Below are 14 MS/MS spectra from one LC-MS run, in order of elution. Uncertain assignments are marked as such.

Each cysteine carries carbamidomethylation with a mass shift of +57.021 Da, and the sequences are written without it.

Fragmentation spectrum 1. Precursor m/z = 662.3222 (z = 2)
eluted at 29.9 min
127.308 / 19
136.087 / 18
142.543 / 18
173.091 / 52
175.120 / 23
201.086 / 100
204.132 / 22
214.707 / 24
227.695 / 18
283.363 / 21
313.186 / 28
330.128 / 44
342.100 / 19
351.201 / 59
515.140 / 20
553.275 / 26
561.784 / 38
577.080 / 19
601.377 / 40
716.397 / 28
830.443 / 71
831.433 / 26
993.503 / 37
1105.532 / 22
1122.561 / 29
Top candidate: unknown
Precursor neutral mass: 1322.630 Da

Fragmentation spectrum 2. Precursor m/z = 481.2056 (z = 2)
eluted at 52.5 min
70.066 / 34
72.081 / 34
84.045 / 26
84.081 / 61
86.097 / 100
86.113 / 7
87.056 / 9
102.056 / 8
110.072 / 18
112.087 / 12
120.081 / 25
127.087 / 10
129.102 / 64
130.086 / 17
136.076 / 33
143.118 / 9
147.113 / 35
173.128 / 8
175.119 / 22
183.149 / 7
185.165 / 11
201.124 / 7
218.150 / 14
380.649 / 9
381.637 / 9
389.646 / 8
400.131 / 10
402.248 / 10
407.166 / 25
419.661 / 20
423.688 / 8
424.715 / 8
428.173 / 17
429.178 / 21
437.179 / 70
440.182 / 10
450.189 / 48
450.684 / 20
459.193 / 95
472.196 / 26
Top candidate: not identified
Precursor neutral mass: 960.397 Da

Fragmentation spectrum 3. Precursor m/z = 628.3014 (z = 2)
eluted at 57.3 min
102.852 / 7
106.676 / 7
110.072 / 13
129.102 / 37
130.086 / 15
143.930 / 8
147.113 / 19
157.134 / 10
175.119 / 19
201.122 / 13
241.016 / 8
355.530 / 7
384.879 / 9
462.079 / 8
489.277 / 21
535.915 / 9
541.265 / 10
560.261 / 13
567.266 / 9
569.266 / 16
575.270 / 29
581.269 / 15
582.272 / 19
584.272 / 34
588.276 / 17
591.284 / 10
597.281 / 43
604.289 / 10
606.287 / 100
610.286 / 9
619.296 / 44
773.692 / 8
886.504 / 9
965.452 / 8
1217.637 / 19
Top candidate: unknown
Precursor neutral mass: 1254.588 Da

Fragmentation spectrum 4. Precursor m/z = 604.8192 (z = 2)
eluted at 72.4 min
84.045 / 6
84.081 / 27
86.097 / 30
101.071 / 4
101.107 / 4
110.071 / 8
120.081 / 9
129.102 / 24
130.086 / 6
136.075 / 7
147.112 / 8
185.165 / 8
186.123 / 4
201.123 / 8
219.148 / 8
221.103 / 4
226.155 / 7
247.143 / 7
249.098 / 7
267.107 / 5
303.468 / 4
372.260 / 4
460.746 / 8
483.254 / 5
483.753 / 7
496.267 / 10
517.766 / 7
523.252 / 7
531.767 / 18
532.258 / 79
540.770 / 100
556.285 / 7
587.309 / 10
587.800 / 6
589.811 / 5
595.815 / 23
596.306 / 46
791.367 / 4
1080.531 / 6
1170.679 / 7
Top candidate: not identified
Precursor neutral mass: 1207.624 Da

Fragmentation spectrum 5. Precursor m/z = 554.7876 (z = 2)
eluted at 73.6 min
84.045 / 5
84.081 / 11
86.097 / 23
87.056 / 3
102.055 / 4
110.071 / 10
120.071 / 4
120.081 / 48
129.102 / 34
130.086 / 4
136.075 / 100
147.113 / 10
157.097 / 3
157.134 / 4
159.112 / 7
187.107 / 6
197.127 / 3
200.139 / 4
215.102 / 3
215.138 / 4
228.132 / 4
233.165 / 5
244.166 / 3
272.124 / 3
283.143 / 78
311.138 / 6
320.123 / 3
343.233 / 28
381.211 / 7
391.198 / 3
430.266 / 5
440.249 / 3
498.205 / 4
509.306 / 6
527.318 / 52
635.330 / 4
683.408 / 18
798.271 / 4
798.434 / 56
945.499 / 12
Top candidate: DMVKEYVPK
Conf.: doubtful
Could also be: none
Precursor neutral mass: 1107.561 Da
Marked peaks:
| m/z | ion |
|---|---|
| 136.075 | immonium Y |
| 129.102 | y1-H2O |
| 343.233 | y3 |
| 84.081 | immonium K-NH3 |
| 147.113 | y1 |
| 84.045 | immonium E-H2O |
| 635.330 | y5 |
| 130.086 | y1-NH3 |
| 102.055 | immonium E |
| 244.166 | y2 |

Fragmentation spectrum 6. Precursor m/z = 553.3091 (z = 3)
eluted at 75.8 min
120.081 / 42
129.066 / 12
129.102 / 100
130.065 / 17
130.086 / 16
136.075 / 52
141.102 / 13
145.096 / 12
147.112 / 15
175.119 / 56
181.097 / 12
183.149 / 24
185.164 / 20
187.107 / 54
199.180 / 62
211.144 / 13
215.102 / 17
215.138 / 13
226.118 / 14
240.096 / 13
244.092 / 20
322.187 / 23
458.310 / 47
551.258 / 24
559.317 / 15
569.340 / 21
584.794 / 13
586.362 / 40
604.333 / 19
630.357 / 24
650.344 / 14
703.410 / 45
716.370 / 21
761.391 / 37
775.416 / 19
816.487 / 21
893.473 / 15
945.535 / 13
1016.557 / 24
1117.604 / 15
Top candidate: no peptide assigned
Precursor neutral mass: 1656.905 Da

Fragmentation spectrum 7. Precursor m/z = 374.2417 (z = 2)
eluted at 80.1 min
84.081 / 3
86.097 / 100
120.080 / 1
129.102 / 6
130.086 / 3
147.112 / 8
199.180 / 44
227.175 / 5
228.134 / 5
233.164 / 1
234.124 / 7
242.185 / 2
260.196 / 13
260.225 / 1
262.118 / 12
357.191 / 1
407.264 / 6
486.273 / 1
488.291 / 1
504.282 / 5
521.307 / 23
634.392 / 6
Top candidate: unidentified
Precursor neutral mass: 746.469 Da

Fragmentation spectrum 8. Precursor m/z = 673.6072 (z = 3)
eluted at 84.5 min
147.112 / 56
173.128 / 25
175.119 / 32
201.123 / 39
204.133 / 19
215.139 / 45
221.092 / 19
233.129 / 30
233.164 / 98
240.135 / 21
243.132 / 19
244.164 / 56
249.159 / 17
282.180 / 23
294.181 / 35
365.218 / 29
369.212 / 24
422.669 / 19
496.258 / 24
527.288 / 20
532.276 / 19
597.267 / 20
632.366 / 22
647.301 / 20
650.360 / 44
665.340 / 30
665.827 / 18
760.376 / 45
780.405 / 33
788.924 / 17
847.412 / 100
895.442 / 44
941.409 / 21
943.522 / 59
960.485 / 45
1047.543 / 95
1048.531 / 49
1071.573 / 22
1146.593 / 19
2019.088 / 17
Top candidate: not identified
Precursor neutral mass: 2017.800 Da

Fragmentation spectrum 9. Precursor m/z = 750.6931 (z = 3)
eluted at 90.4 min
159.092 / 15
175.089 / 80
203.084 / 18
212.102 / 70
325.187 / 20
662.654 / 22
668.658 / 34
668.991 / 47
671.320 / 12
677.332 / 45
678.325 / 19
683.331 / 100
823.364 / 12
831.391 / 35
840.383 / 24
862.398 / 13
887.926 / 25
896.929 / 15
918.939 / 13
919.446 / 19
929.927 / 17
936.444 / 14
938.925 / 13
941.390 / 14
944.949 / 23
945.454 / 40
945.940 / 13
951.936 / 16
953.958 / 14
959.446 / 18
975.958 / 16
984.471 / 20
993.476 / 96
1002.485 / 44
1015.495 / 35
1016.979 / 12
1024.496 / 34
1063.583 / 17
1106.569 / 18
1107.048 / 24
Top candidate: unidentified
Precursor neutral mass: 2249.057 Da

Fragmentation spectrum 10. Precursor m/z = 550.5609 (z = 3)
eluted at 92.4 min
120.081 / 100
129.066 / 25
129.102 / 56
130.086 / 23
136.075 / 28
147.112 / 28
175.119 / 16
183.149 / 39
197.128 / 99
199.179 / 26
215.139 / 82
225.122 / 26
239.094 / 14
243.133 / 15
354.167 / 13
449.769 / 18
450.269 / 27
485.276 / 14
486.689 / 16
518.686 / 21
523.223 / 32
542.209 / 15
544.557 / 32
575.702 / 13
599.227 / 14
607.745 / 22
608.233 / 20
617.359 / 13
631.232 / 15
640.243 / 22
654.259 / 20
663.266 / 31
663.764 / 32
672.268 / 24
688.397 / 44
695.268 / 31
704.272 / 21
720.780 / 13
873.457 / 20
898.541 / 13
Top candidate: not identified
Precursor neutral mass: 1648.661 Da

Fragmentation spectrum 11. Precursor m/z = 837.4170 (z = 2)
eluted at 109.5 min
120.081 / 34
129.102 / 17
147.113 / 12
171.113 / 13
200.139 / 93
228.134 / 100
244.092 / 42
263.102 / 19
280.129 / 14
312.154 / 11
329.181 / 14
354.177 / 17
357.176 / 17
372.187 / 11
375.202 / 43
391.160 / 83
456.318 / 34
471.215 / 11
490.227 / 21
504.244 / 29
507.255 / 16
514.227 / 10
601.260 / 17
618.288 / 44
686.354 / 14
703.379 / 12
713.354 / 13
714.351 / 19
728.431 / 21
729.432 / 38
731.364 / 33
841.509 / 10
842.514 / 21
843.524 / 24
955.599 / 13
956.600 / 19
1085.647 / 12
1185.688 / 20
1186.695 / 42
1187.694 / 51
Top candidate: unknown
Precursor neutral mass: 1672.819 Da

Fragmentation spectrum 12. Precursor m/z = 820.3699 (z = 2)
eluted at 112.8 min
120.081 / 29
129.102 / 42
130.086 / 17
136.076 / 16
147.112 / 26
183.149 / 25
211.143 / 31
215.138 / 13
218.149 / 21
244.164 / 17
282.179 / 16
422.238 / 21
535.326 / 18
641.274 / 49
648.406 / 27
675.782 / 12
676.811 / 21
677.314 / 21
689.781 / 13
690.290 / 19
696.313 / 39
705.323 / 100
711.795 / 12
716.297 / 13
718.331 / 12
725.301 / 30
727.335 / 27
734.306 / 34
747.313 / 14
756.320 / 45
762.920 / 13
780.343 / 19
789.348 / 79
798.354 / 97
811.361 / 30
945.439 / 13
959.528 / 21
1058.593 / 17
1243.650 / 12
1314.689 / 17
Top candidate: no reliable match
Precursor neutral mass: 1638.725 Da

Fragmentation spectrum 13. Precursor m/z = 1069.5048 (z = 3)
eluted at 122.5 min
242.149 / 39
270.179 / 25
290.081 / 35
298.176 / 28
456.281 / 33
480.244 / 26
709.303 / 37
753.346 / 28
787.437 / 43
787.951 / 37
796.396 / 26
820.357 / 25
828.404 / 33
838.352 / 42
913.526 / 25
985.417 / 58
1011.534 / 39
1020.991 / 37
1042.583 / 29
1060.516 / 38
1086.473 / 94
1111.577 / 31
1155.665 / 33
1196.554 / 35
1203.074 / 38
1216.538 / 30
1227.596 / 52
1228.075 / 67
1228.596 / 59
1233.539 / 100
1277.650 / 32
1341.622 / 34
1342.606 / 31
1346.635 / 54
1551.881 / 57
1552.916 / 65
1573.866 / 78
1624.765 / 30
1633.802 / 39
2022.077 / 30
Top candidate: unassigned
Precursor neutral mass: 3205.493 Da

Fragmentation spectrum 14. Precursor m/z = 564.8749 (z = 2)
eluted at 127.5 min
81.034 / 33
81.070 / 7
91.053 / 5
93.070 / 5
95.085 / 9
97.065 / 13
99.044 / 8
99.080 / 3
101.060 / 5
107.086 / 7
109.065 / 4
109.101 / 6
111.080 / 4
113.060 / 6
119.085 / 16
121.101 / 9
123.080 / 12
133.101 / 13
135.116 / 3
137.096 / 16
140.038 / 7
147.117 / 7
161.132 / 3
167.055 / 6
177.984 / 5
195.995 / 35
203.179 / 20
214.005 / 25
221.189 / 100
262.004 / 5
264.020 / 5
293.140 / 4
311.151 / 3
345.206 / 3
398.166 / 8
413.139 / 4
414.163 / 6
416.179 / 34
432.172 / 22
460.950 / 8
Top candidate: unassigned
Precursor neutral mass: 1127.735 Da

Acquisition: Source species: Bacillus atrophaeus ATCC 9372. Sample details: strain: ATCC 9372; material: spores; extract: SDS-PAGE single band, trypsin digest. Proteolysis was carried out with trypsin. Source instrument: Q Exactive HF.